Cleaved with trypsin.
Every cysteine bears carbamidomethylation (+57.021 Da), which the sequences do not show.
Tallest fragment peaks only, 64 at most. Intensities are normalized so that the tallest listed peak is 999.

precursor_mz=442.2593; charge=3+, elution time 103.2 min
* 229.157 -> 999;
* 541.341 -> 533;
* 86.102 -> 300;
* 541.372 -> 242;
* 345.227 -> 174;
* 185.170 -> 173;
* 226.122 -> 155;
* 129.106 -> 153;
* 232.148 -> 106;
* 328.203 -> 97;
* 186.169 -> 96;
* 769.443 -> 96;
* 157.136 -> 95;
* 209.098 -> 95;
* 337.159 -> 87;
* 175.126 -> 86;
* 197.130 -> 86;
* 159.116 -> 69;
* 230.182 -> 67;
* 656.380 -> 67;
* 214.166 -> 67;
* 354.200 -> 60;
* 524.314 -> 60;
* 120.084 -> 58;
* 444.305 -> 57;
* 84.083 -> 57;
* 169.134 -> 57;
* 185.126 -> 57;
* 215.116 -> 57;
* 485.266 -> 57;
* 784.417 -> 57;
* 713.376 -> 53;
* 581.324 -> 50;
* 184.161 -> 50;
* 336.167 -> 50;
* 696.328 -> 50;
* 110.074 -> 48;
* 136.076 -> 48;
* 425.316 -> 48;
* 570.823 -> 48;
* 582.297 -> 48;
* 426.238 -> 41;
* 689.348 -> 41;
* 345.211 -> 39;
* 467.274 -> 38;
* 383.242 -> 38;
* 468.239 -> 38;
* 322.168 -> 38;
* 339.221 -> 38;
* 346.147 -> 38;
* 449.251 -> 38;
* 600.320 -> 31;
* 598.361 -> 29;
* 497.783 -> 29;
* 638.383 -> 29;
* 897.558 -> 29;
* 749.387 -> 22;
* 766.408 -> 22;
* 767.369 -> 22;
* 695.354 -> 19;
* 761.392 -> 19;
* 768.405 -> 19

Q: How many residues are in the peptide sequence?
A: Residue count: 12.

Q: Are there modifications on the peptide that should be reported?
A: Modifications to report: none.

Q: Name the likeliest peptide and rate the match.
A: ALENKLDPVIGR
Confidence: very strong

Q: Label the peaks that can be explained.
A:
m/z 345.23: y3
m/z 541.34: y5
m/z 656.38: y6
m/z 769.44: y7
m/z 897.56: y8
m/z 570.82: y10²⁺
m/z 185.13: b2
m/z 784.42: b7
m/z 215.12: y2-NH3
m/z 328.20: y3-NH3
m/z 524.31: y5-NH3
m/z 497.78: y9-NH3²⁺
m/z 766.41: b7-H2O
m/z 157.14: a2

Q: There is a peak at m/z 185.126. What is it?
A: m/z 185.126 represents b2, namely the first 2 residues (AL), charge 1+.

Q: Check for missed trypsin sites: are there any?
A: missed=1; after K5.

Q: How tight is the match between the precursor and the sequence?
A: The calculated m/z equals 442.2576; accordingly, the error equals +3.8 ppm.